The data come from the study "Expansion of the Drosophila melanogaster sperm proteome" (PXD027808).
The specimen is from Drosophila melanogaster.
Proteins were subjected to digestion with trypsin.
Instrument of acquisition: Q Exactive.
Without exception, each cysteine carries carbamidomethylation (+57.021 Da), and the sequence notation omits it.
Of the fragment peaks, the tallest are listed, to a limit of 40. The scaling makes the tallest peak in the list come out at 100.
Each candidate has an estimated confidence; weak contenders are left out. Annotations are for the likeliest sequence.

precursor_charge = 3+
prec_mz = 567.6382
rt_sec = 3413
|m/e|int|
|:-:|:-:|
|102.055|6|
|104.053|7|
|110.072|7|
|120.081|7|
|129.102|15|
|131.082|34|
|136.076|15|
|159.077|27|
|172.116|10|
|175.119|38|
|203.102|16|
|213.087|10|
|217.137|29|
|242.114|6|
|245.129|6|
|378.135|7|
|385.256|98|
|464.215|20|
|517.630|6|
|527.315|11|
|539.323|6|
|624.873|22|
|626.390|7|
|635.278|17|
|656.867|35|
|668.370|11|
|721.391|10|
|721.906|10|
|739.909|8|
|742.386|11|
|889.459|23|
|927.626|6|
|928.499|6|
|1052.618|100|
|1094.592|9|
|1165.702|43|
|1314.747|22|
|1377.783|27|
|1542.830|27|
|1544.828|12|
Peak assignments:
y1 +R	175.12
y3 +PI	385.26
y9	1052.62
y10 +L	1165.70
y11++ +M(ox)	656.87
y12++ +E	721.39
y13 +T	1542.83
b2 +SA	159.08
y11-CH4SO++	624.87
y12-CH4SO	1377.78
b3-H2O	242.11
a2	131.08
internal DP	213.09
internal TEM(ox)	378.14
internal PVTVRD	668.37
immonium E	102.06
immonium M	104.05
Rank 1: SATEM(ox)LPVTVRDPIR, probability 99%
Modifications: oxidation on M5
Precursor mass error: +0.0 ppm
Bonds covered: 7 of 14
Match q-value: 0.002
Taxon: Drosophila melanogaster
Precursor neutral mass: 1699.893 Da